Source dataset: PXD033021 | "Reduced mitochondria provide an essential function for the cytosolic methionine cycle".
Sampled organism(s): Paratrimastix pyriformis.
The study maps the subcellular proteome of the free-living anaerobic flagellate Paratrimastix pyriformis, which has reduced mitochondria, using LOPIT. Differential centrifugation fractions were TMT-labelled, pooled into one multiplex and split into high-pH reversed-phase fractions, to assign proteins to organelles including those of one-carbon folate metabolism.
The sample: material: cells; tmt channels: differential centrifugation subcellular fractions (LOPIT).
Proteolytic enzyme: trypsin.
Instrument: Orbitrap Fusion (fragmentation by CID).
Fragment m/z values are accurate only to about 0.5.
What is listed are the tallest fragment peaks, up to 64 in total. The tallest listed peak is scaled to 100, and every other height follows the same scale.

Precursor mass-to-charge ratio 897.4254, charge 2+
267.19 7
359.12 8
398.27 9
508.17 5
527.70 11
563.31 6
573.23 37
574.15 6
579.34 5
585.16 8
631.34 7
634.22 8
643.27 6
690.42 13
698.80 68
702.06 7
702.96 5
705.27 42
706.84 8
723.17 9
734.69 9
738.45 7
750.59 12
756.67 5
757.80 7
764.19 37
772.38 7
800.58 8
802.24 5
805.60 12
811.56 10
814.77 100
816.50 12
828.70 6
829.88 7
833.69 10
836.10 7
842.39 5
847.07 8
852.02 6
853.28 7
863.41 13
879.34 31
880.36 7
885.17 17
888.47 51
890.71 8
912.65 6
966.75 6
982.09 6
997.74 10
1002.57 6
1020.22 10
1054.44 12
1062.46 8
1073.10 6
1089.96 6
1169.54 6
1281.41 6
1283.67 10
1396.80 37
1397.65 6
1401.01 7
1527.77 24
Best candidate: [TMT6plex]-EGFAAWYDNIMTF 99%
Theoretical neutral mass: 1792.8333 Da
Precursor error: +1.6 ppm
Share of listed intensity explained: 26%
Backbone bonds with an ion: 9 of 12
Measured neutral mass: 1792.836 Da
Residues whose order the peaks leave open: G2-F3, W6-Y7, T12-F13
Fragment matches: 888.47 -> precursor-H2O++; 705.27 -> b5; 1396.80 -> b10; 1527.77 -> b11; 1054.44 -> b7; 1283.67 -> b9; 398.27 -> y3 or b2-H2O; 634.22 -> b4; 359.12 -> b1; 267.19 -> y2; 1397.65 -> b10 13C; 1169.54 -> b8; 563.31 -> b3